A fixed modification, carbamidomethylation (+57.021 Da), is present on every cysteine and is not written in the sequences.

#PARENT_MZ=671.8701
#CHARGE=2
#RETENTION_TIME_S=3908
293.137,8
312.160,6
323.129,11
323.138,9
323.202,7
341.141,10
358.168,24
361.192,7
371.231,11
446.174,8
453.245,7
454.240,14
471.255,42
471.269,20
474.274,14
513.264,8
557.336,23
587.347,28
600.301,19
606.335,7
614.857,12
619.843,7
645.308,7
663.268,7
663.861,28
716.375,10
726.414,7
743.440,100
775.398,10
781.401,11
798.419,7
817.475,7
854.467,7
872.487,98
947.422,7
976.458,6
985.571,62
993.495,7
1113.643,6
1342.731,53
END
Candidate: DNKLEGVLAIDR
P(correct): 99%
Modifications: none | Molecular formula: C57H99N17O20 | Mass error: +0.3 ppm | Cleavages seen: 6 of 11 | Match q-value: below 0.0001 | Neutral mass: 1341.726 Da
Ion assignments: [(341.141, "b3-NH3"), (358.168, "b3"), (371.231, "internal KLE"), (453.245, "b4-H2O"), (471.255, "b4"), (474.274, "y4"), (557.336, "y10²⁺"), (587.347, "y5"), (600.301, "b5"), (726.414, "y7-NH3"), (743.440, "y7"), (854.467, "y8-H2O"), (872.487, "y8"), (985.571, "y9"), (1113.643, "y10"), (1342.731, "parent")]

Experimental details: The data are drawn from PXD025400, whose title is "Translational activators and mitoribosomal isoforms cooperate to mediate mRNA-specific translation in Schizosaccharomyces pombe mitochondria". Origin (species): Schizosaccharomyces pombe 927. Recorded for this sample: material: mitochondria; extract: anti-cMyc immunoprecipitate. The protease here was trypsin. MS used: timsTOF Pro.